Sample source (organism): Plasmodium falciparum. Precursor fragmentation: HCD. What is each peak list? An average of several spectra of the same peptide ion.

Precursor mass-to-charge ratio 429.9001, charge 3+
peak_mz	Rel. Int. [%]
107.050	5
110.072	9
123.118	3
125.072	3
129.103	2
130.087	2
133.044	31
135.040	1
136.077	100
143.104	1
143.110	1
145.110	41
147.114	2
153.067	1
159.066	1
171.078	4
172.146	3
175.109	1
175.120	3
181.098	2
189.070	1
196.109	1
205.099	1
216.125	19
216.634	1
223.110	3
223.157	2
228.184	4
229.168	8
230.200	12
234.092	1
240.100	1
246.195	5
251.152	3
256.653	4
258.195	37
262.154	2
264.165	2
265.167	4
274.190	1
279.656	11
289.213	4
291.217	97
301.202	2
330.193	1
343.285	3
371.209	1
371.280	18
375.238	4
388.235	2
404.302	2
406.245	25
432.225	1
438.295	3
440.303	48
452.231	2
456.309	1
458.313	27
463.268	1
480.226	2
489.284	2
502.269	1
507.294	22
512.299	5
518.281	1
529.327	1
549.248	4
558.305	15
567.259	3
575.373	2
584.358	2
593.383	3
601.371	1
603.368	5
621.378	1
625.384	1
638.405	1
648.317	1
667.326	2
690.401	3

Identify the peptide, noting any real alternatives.
[iTRAQ4plex]-LISYC[Carbamidomethyl]TDK[iTRAQ4plex] [99%]

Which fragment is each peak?
136.077 -> imm Y; 291.217 -> y1; 440.303 -> b3-H2O; 145.110 -> intact tag; 258.195 -> b1; 133.044 -> imm C(cam); 458.313 -> b3; 406.245 -> y2; 507.294 -> y3; 371.280 -> b2; 230.200 -> a1; 603.368 -> b4-H2O; 593.383 -> a4; 343.285 -> a2; 667.326 -> y4; 489.284 -> y3-H2O; 388.235 -> y2-H2O; 274.190 -> y1-NH3; 621.378 -> b4

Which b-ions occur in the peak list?
b1, b2, b3 and b4.

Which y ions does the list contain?
y1, y2, y3 and y4.

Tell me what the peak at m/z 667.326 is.
Identity of m/z 667.326: y4 - the last 4 residues (CTDK), charge 1+.